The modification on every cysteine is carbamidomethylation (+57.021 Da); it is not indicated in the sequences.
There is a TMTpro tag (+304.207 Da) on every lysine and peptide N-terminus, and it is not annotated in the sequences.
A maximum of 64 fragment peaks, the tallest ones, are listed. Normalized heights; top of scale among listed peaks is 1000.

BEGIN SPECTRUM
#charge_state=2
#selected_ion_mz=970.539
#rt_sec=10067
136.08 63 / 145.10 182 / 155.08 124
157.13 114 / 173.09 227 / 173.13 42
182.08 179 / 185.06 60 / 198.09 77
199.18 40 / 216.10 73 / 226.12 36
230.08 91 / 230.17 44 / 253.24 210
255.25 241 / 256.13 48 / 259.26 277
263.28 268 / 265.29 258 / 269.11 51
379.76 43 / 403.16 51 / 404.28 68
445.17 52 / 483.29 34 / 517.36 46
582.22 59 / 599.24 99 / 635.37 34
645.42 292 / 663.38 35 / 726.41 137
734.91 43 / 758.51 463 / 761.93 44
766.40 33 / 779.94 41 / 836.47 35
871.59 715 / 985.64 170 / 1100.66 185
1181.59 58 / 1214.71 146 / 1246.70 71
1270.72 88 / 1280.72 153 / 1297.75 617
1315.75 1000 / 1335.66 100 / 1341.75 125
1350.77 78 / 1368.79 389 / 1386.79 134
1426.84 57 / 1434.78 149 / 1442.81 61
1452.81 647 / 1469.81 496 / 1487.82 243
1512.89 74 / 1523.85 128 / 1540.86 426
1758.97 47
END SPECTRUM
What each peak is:
- 136.08: imm Y
- 145.10: internal TA-CO
- 173.09: internal TA
- 182.08: y1
- 198.09: internal NT-H2O
- 216.10: internal NT
- 230.08: internal ND
- 269.11: y2
- 404.28: b1
- 445.17: internal NDNT
- 517.36: b2
- 645.42: b3
- 758.51: b4
- 871.59: b5
- 985.64: b6
- 1100.66: b7
- 1214.71: b8
- 1297.75: b9-H2O
- 1315.75: b9
- 1368.79: b10-H2O
- 1386.79: b10
- 1469.81: b11-H2O
- 1487.82: b11
- 1540.86: b12-H2O
- 1758.97: b14
Peptide call: VLQLINDNTATALSY
Probability correct: 0.99
Next best: none found
Calculated mass: 1939.0587 Da | Explained intensity: 60%

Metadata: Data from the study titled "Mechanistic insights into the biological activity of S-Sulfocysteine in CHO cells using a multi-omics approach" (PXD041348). The biological material was derived from Cricetulus griseus. Conditions of this sample: run type: fraction series; strain: CHO-K1 GS; material: cells; extract: tryptic peptides, high pH reversed-phase fraction; fraction: fraction 3. Enzymatic digestion was performed using trypsin. Instrument for these spectra: timsTOF Pro.